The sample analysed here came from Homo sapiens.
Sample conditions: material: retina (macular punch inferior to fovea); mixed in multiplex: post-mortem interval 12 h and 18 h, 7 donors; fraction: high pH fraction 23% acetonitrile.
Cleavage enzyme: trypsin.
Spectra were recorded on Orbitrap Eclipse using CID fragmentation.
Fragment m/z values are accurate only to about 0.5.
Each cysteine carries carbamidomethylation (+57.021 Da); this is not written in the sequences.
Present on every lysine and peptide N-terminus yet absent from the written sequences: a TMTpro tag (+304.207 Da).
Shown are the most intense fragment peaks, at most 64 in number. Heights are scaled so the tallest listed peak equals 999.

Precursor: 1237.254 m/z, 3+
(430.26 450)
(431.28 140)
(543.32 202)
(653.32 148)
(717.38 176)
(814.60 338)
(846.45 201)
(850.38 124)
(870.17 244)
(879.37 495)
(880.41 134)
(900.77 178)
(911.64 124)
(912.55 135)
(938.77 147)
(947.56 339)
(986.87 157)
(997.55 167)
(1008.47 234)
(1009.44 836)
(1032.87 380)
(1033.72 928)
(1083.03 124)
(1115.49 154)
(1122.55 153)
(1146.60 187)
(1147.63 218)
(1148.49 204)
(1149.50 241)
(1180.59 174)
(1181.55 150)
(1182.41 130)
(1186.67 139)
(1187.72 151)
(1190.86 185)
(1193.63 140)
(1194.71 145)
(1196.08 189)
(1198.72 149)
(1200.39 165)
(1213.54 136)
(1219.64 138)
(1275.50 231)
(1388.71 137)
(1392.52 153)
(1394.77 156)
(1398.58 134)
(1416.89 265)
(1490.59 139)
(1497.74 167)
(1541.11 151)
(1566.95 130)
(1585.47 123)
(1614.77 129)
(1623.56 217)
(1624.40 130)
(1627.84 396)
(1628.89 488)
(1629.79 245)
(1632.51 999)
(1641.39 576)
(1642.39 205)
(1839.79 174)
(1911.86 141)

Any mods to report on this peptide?
The answer is no.

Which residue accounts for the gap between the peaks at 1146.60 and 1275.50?
Subtraction gives 128.90, which matches the residue mass of glutamate (E) (129.04).

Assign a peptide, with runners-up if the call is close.
STCPEPGDPFGSMATATAPAALEGGWESSLPASR
Conf.: 99%
Alternatives: none found

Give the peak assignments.
430.26 → y4
431.28 → y4+i
543.32 → y5
653.32 → b3
717.38 → y7
814.60 → y16²⁺
846.45 → y8
850.38 → y17²⁺
879.37 → b5
880.41 → b5+i
900.77 → y18²⁺
986.87 → y20²⁺
997.55 → b17-H2O²⁺
1032.87 → b18-H2O²⁺
1146.60 → y11
1275.50 → y12
1388.71 → y13
1392.52 → b10
1541.11 → b28²⁺
1627.84 → y16
1628.89 → y16+i
1839.79 → b15

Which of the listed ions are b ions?
b3, b5, b10, b15 and b28.

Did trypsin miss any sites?
It has none.

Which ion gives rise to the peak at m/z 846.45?
The m/z 846.45 peak is y8, meaning the last 8 residues (ESSLPASR), charge 1+.